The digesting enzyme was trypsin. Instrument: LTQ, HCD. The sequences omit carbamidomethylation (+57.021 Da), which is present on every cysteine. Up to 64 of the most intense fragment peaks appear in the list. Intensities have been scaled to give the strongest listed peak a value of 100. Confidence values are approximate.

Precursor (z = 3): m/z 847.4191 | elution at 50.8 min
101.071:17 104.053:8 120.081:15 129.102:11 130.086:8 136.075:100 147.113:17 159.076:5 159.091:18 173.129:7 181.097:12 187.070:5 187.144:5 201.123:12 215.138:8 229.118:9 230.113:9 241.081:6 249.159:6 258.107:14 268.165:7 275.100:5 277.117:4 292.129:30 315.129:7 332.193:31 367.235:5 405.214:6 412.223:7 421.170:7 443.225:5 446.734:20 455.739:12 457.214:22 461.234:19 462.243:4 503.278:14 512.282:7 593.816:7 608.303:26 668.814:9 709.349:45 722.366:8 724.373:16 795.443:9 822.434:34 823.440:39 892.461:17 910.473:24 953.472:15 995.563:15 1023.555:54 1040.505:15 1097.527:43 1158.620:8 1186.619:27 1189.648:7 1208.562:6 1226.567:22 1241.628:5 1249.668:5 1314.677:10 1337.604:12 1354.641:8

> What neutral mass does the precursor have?
2539.235 Da [(m/z − 1.00728) × 3].

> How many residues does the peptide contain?
The peptide is 23 residues long.

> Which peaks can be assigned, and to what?
147.113 [y1]; 332.193 [y3]; 461.234 [y4]; 608.303 [y5]; 709.349 [y6]; 822.434 [y7]; 953.472 [y8]; 1040.505 [y9]; 1097.527 [y10]; 1226.567 [y11]; 187.070 [b2]; 457.214 [b4]; 724.373 [b7]; 823.440 [b8]; 412.223 [b8^2]; 910.473 [b9]; 455.739 [b9^2]; 1023.555 [b10]; 512.282 [b10^2]; 1186.619 [b11]; 593.816 [b11^2]; 1314.677 [b12]; 722.366 [b13^2]; 129.102 [y1-18]; 130.086 [y1-17]; 443.225 [y4-18]; 1208.562 [y11-18]; 1337.604 [y12-17]; 668.814 [y12-18^2]; 892.461 [b9-18]; 446.734 [b9-18^2]; 503.278 [b10-18^2]; 159.076 [a2]; 795.443 [a8]; 995.563 [a10]; 1158.620 [a11]; 173.129 [SL-28 internal]; 187.144 [LT-28 internal]; 201.123 [SL internal]; 215.138 [LT internal]; 230.113 [QE-28 internal]; 258.107 [QE internal]; 268.165 [PGL internal]; 277.117 [FE internal]; 292.129 [YQ internal]; 315.129 [QEG internal]; 367.235 [PGLV internal]; 405.214 [LYQ internal]; 421.170 [YQE internal]; 101.071 [immonium Q]; 104.053 [immonium M]; 120.081 [immonium F]; 136.075 [immonium Y]

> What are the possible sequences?
1. DANRPGLVSLYQEGSMLTFEGQK, 0.99

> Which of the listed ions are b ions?
b2, b4, b7, b8, b9, b10, b11, b12 and b13.